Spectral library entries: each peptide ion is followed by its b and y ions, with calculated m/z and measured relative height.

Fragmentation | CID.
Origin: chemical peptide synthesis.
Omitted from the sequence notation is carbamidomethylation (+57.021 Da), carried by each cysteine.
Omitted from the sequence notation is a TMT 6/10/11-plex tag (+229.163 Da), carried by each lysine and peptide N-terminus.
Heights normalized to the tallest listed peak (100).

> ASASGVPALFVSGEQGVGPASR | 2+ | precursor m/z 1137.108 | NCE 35
1571.818  100.0 = y16
702.398  61.0 = b6
603.330  42.0 = b5
1044.507  19.0 = y11
1290.644  16.0 = y13
546.308  13.0 = b4
983.572  12.0 = b9
586.331  10.0 = y6
870.488  10.0 = b8
771.411  9.0 = y8
1229.709  9.0 = b11
459.276  8.0 = b3
487.262  8.0 = y5
957.475  8.0 = y10
1403.728  7.0 = y14
388.239  6.0 = b2
1727.907  6.0 = y18
1502.805  5.0 = b14
1814.940  5.0 = y19
643.352  4.0 = y7
1143.575  4.0 = y12
1316.741  4.0 = b12
1474.765  4.0 = y15
1786.954  4.0 = b17
1973.009  4.0 = y21
1630.864  3.0 = b15
1670.886  3.0 = y17
1885.977  3.0 = y20
430.241  2.0 = y4
799.451  2.0 = b7
1687.885  2.0 = b16
900.453  1.0 = y9
1843.975  1.0 = b18

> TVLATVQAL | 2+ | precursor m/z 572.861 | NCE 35
814.524  100.0 = b6
942.582  54.6 = b7
715.455  45.4 = b5
331.218  36.4 = b1
614.407  36.4 = b4
430.286  18.2 = b2
531.314  18.2 = y5
543.370  18.2 = b3
203.139  9.1 = y2

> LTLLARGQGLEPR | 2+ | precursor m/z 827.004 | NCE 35
1381.836  100.0 = b11
272.172  42.0 = y2
691.422  25.0 = b11^2+
756.400  14.0 = y7
897.608  11.0 = b6
739.948  10.0 = b12^2+
741.507  10.0 = b5
670.470  9.0 = b4
343.254  7.0 = b1
557.386  7.0 = b3
571.320  6.0 = y5
1252.794  6.0 = b10
1478.889  6.0 = b12
699.378  5.0 = y6
1082.688  5.0 = b8
444.302  3.0 = b2
626.901  3.0 = b10^2+
912.501  3.0 = y8
541.848  2.0 = b8^2+
570.359  2.0 = b9^2+
605.357  2.0 = y11^2+
655.881  2.0 = y12^2+
954.630  2.0 = b7
983.538  2.0 = y9
1096.622  2.0 = y10
1209.706  2.0 = y11
1310.754  2.0 = y12
456.754  1.0 = y8^2+
514.298  1.0 = y4
1139.710  1.0 = b9

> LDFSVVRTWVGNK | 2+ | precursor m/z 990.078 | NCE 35
761.441  100.0 = y11^2+
458.281  16.0 = b2
547.340  12.0 = y3
1521.874  12.0 = y11
933.536  11.0 = y6
802.443  8.0 = b12^2+
818.954  7.0 = y12^2+
832.488  7.0 = y5
376.276  6.0 = y1
646.409  6.0 = y4
791.450  6.0 = b5
890.518  6.0 = b6
343.254  5.0 = b1
692.382  5.0 = b4
1089.637  5.0 = y7
1188.705  5.0 = y8
1374.806  5.0 = y10
1432.815  5.0 = b10
687.906  4.0 = y10^2+
1046.620  4.0 = b7
1603.879  4.0 = b12
490.319  3.0 = y2
605.350  3.0 = b3
1333.747  3.0 = b9
1636.901  3.0 = y12
523.813  2.0 = b7^2+
644.390  2.0 = y9^2+
745.422  2.0 = b11^2+
1147.667  2.0 = b8
1287.773  2.0 = y9
1489.836  2.0 = b11
574.337  1.0 = b8^2+
667.377  1.0 = b9^2+
716.911  1.0 = b10^2+

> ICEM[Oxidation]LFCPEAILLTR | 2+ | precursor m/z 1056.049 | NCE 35
912.551  100.0 = y8
1072.582  76.0 = y9
686.456  54.0 = y6
632.328  53.0 = b3
1219.650  53.0 = y10
1199.546  52.0 = b7
1039.515  38.0 = b6
1332.734  34.0 = y11
892.447  24.0 = b5
1768.843  22.0 = y14
779.363  21.0 = b4
1609.763  21.0 = b11
1425.641  20.0 = b9
343.254  19.0 = b1
502.335  18.0 = y4
1479.770  15.0 = y12
503.285  14.0 = b2
1496.678  13.0 = b10
615.419  10.0 = y5
1608.812  10.0 = y13
1722.847  9.0 = b12
389.251  7.0 = y3
815.499  5.0 = y7
1835.931  4.0 = b13
1936.978  4.0 = b14
884.925  3.0 = y14^2+

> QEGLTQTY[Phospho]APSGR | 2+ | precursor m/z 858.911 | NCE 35
487.271  100.0 = b2
1230.561  78.0 = b8
657.377  65.0 = b4
831.340  64.0 = y7
1301.598  60.0 = b9
1060.446  57.0 = y9
416.225  45.0 = y4
886.483  36.0 = b6
758.425  33.0 = b5
358.229  32.0 = b1
544.293  27.0 = b3
730.292  22.0 = y6
987.531  22.0 = b7
1359.594  12.0 = y12
1173.530  11.0 = y10
1542.704  9.0 = b12
959.398  5.0 = y8
1485.682  3.0 = b11
530.727  2.0 = y9^2+
587.269  2.0 = y10^2+
1398.650  2.0 = b10
319.172  1.0 = y3

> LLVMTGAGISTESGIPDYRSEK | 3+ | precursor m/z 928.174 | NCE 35
456.338  100.0 = b2
1220.633  41.6 = y21^2+
905.973  28.1 = y14^2+
1114.557  28.1 = y19^2+
690.870  24.7 = y10^2+
911.515  23.6 = y5
1123.594  22.5 = y7
849.431  20.2 = y13^2+
376.276  19.1 = y1
555.407  19.1 = b3
998.513  19.1 = y17^2+
972.575  18.0 = b8
915.553  16.9 = b7
1164.091  15.7 = y20^2+
1871.999  15.7 = b17
1049.037  14.6 = y18^2+
343.254  13.5 = b1
844.516  13.5 = b6
562.301  12.4 = y7^2+
686.447  12.4 = b4
755.391  12.4 = y11^2+
1085.659  12.4 = b9
1204.122  12.4 = b21^2+
805.915  11.2 = y12^2+
592.350  10.1 = y3
787.495  10.1 = b5
1172.691  9.0 = b10
1697.854  9.0 = y13
970.002  7.9 = y16^2+
1659.919  7.9 = b15
647.354  6.7 = y9^2+
748.451  6.7 = y4
1096.085  6.7 = b19^2+
1402.781  6.7 = b12
618.843  5.6 = y8^2+
513.775  4.5 = y6^2+
934.484  4.5 = y15^2+
1026.542  4.5 = y6
1236.679  4.5 = y8
1293.700  4.5 = y9
1380.732  4.5 = y10
1139.601  3.4 = b20^2+
505.318  2.2 = y2
1273.739  2.2 = b11
1546.835  2.2 = b14
1509.775  1.1 = y11
1610.822  1.1 = y12

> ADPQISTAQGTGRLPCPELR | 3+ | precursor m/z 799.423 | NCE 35
991.018  100.0 = y18^2+
416.234  30.0 = b2
1055.033  26.0 = b18^2+
288.203  7.0 = y2
756.902  6.0 = b13^2+
771.382  6.0 = y6
417.246  5.0 = y3
641.346  5.0 = b4
942.509  5.0 = b7
754.430  4.0 = b5
301.207  3.0 = b1
778.404  3.0 = y14^2+
884.466  3.0 = y7
1048.531  3.0 = y19^2+
514.298  2.0 = y4
813.444  2.0 = b14^2+
821.920  2.0 = y15^2+
878.462  2.0 = y16^2+
1097.588  2.0 = y9
1111.575  2.0 = b19^2+
727.880  1.0 = y13^2+
841.462  1.0 = b6
1013.547  1.0 = b8
1141.605  1.0 = b9

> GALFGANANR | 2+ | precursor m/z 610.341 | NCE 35
471.313  100.0 = b3
602.300  87.0 = y6
749.369  71.0 = y7
358.229  70.0 = b2
675.403  64.0 = b5
746.440  63.0 = b6
618.381  62.0 = b4
1045.563  54.0 = b9
860.483  51.0 = b7
862.453  47.0 = y8
931.520  37.0 = b8
287.192  28.0 = b1
933.490  24.0 = y9
474.242  10.0 = y4
545.279  10.0 = y5
360.199  8.0 = y3
175.119  7.0 = y1
289.162  4.0 = y2
273.143  2.0 = y5^2+
301.654  2.0 = y6^2+
375.188  2.0 = y7^2+

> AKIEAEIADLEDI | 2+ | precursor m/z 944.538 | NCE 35
700.414  100.0 = b9^2+
878.990  93.0 = b12^2+
821.477  39.0 = b11^2+
756.956  21.0 = b10^2+
642.900  14.0 = b8^2+
607.381  12.0 = b7^2+
550.839  11.0 = b6^2+
917.446  6.0 = y8
971.629  6.0 = b5
1100.672  6.0 = b6
900.592  5.0 = b4
1213.756  4.0 = b7
1284.793  3.0 = b8
771.549  2.0 = b3
1399.820  2.0 = b9
788.404  1.0 = y7